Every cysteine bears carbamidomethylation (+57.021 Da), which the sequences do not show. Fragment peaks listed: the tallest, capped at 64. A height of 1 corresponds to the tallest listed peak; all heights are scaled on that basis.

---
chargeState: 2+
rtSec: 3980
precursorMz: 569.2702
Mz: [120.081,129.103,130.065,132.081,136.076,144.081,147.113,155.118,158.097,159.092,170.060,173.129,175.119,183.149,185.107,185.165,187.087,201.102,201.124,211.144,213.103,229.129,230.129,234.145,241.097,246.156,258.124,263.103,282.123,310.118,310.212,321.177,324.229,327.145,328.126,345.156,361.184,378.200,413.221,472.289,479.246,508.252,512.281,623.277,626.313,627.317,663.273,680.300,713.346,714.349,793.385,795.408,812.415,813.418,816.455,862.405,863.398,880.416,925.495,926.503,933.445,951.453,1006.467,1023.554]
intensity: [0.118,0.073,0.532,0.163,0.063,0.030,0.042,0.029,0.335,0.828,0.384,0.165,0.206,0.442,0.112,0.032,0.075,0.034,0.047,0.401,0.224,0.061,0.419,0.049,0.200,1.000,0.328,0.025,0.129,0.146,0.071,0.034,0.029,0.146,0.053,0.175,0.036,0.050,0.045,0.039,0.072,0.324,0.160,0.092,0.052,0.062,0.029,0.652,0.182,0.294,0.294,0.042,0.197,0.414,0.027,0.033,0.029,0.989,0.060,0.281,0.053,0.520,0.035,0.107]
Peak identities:
* 175.119 = y1 +R
* 246.156 = y2 +A
* 361.184 = y3 +D
* 508.252 = y4 +F
* 623.277 = y5 +D
* 680.300 = y6 +G
* 793.385 = y7 +I
* 880.416 = y8 +S
* 951.453 = y9 +A
* 258.124 = b2 +WA
* 345.156 = b3 +S
* 229.129 = y2-NH3
* 663.273 = y6-NH3
* 862.405 = y8-H2O
* 933.445 = y9-H2O
* 327.145 = b3-H2O
* 230.129 = a2
* 173.129 = SI-CO internal
* 201.124 = SI internal
* 263.103 = DF internal
* 120.081 = F immonium
* 159.092 = W immonium
Rank 1: WASIGDFDAR (prob. 99%)
Chemical formula: C51H72N14O16
Precursor error: +0.7 ppm
Explained intensity: 53%
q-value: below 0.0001
Neutral mass: 1136.526 Da
Order not fixed by the main ion series: none

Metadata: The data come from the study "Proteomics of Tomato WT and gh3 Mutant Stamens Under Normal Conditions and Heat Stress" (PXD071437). Derived from Solanum lycopersicum. Sample details: strain: Micro-Tom; material: stamens from 10 mm floral buds. enzyme=trypsin. Tandem mass spectra were obtained on Q Exactive.